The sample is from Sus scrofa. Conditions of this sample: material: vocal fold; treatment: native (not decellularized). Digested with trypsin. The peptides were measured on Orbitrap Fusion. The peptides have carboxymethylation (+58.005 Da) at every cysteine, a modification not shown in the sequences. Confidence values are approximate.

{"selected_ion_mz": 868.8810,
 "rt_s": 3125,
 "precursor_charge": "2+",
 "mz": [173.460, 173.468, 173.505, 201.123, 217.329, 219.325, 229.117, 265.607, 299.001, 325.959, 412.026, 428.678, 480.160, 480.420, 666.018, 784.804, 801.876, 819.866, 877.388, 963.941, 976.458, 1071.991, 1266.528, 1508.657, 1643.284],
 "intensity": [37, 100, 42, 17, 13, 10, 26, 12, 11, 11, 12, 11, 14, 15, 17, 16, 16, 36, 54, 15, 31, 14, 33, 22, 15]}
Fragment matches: 877.39 [y8]; 1266.53 [y11]; 976.46 [y9]; 229.12 [b2]; 1508.66 [y13]; 201.12 [a2]
Interpretation: VELECEVSEDDANVK
Match probability: 0.90
Mass error: +0.9 ppm; Bond coverage: 4 of 14; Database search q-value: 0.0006; Order not shown by the fragments: V1-E2, L3-E4, C5-E6, S8-K15